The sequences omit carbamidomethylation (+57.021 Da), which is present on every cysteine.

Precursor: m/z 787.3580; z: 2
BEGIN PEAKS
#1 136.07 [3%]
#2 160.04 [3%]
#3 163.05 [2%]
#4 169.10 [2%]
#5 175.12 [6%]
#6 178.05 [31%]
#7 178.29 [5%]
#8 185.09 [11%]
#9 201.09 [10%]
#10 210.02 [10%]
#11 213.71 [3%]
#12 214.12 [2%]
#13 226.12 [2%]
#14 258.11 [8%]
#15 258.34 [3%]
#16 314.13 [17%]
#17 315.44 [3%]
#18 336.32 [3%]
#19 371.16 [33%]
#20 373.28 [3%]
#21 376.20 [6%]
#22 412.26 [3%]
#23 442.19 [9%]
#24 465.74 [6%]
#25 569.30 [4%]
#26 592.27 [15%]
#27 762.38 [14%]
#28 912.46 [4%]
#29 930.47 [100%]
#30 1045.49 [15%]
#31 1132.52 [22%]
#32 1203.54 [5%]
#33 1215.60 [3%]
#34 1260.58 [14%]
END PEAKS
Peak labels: [(175.12, "y1 +R"), (376.20, "y4 +GSG"), (592.27, "y6 +SE"), (762.38, "y8 +GL"), (930.47, "y10 +PA"), (465.74, "y10²⁺"), (1045.49, "y11 +D"), (1132.52, "y12 +S"), (1260.58, "y14 +GA"), (185.09, "b2 +(ac)-AA"), (314.13, "b3 +E"), (371.16, "b4 +G"), (442.19, "b5 +A"), (912.46, "y10-H2O"), (169.10, "internal-PA"), (201.09, "internal-AE"), (226.12, "internal-PAG"), (258.11, "internal-AEG")]
First choice: (ac)-AAEGASDPAGLSEGSGR
Estimated probability: 99%
Other contenders: none found
Modified residues: acetylation on the N-terminus
Molecular formula: C62H100N20O28
Calculated mass: 1572.7016 Da
Mass error: -0.1 ppm
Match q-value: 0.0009
Protein match: Structural maintenance of chromosomes flexible hinge domain-containing protein 1 (Smchd1, Q6P5D8)
Position in protein: 2-18
Observed mass: 1572.701 Da
Residues whose order the peaks leave open: A1-A2, P8-A9, G10-L11, S12-E13, G14-G16

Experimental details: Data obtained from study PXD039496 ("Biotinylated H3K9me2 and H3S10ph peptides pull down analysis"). Source species: Mus musculus. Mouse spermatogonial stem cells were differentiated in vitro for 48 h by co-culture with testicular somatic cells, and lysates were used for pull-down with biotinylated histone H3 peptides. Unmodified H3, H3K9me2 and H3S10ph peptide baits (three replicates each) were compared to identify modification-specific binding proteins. Recorded for this sample: strain: EGFP-SSC cell line; material: spermatogonial stem cell lysate; treatment: H3S10ph peptide bait; time: 48 h differentiation co-culture; extract: biotin-streptavidin peptide pull-down, on-bead digest. The peptides result from digestion with trypsin. The experiment used Orbitrap Fusion Lumos as its mass spectrometer. Note that fragments of known charge are reported as if singly charged.